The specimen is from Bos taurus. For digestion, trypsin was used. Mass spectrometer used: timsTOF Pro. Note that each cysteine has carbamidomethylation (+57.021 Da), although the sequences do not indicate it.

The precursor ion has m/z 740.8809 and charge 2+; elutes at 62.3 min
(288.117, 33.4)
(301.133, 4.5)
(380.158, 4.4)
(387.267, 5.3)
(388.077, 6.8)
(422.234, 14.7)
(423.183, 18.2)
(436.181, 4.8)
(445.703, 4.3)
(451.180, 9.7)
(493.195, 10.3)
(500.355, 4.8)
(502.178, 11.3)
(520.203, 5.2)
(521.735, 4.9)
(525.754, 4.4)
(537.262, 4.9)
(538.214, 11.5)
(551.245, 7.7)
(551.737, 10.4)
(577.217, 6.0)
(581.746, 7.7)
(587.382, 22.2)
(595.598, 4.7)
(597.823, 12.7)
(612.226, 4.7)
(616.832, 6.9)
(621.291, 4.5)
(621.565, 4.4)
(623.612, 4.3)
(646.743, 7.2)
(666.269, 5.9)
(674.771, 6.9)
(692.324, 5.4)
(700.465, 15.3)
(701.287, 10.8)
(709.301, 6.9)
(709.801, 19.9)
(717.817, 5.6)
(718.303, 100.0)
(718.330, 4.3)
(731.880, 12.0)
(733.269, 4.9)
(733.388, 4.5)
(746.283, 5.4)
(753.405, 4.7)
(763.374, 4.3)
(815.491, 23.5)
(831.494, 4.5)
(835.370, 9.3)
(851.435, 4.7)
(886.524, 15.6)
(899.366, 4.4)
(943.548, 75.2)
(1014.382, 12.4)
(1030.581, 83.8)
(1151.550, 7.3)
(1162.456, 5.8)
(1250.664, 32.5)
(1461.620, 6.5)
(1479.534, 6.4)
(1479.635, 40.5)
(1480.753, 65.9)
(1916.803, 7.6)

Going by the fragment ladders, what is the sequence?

Precursor m/z 740.8809 at 2+ works out to 1479.747 Da neutral mass.

y ladder as read from the C-terminus, with water plus a proton (19.018) as the base:
y? 387.267: +368.249 = a stretch that the mass alone does not identify
y? 500.355: +113.088 = L/I
y? 587.382: +87.027 = S
y? 700.465: +113.083 = L/I
y? 815.491: +115.026 = D
y? 886.524: +71.033 = A
y? 943.548: +57.024 = G
y? 1030.581: +87.033 = S
y? 1250.664: +220.083 = possibly G + Y (order not shown)
Delta (MH+ - last y): 230.09 = possibly E + T, or M + V (order not shown)

b series, N-terminal end first, starting from the mass of a proton (1.007):
b? 288.117: +287.110 = possibly T + W (order not shown)
b? 451.180: +163.063 = Y
b? 538.214: +87.034 = S
b? 666.269: +128.055 = possibly Q, or A + G (order not shown)

Joining the ladders at b 288.117 and y 1250.664: 57.02 = G

Combined: <gap 230.09>GYSGADLSL<gap 368.249>. These steps give only the mass of each gap. Read L as L or I.

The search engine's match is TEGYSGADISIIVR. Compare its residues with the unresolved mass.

The gap of 230.09 is TE, calculated 230.090.
The gap of 368.249 is IVR, calculated 368.254.
The peptide's calculated mass is 1479.757 Da.

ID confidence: 0.99
Explained peaks: {"y10": 1030.581, "y9": 943.548, "prec": 1480.753, "b3": 288.117, "y12": 1250.664, "y7": 815.491, "y5": 587.382, "a4": 423.183, "y8": 886.524, "y6": 700.465, "prec-H2O++": 731.880, "b5": 538.214, "b4": 451.180, "y12-H2O++": 616.832, "b6-H2O": 577.217, "b7": 666.269, "y3": 387.267, "b5-H2O": 520.203, "y4": 500.355}